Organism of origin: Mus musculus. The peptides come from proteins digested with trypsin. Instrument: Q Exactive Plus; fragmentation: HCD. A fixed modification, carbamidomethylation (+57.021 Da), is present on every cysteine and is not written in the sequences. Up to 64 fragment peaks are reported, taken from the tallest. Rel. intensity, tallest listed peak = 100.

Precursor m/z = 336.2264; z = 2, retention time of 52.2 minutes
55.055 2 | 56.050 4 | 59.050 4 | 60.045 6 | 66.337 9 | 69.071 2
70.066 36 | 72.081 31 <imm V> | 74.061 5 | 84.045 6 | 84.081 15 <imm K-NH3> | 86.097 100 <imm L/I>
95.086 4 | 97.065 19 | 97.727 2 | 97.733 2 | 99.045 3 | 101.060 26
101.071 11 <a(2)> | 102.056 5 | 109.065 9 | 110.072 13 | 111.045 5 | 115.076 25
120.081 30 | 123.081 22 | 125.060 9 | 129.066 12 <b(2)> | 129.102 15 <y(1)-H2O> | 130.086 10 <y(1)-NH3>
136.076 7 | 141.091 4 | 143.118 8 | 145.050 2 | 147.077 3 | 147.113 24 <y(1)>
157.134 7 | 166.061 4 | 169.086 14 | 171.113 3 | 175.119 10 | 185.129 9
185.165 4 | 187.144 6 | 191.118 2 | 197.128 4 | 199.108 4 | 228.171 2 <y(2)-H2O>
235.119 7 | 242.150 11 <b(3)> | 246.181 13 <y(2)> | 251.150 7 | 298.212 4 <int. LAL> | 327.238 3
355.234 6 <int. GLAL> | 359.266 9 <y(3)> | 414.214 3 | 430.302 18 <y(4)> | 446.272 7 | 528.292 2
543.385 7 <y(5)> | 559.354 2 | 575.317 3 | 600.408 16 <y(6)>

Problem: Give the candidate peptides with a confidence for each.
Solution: AGLALVK - 0.90 or GALLAVK - 0.10

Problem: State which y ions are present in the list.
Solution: y1, y2, y3, y4, y5 and y6.